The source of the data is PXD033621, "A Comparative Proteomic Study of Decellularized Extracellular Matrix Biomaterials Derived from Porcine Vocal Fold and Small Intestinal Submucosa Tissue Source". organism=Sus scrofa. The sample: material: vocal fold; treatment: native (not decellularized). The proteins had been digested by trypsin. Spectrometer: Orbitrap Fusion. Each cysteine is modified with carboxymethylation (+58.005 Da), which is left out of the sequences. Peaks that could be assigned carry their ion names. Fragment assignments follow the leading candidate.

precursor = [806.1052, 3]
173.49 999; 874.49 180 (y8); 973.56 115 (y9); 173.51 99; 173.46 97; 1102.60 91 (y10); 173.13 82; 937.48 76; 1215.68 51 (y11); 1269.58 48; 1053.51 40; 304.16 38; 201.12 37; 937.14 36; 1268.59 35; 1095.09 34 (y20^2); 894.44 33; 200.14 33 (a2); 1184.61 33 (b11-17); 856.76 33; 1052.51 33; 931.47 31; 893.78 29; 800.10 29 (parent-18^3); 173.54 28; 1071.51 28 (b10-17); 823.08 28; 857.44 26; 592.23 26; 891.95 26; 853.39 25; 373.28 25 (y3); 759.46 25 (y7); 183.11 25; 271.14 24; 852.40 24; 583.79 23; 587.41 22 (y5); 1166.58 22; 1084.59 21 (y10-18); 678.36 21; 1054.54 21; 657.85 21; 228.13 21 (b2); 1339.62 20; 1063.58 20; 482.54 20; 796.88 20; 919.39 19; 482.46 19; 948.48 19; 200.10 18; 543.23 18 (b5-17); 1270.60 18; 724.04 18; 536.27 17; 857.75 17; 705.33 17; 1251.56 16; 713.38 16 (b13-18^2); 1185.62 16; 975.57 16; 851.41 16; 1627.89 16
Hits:
1) QVANM[Oxidation]TKPTTIIEVN[Deamidated]GDTIIIK (confidence 85%)
Modifications: oxidation on M5 and deamidation on N15
Molecular formula: C105H182N26O36S
Theoretical neutral mass: 2415.2931 Da
Share of listed intensity explained: 24%
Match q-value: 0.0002
Source protein: Fatty acid-binding protein, heart (FABP3, O02772)
Position in protein: 32-53
Species: Sus scrofa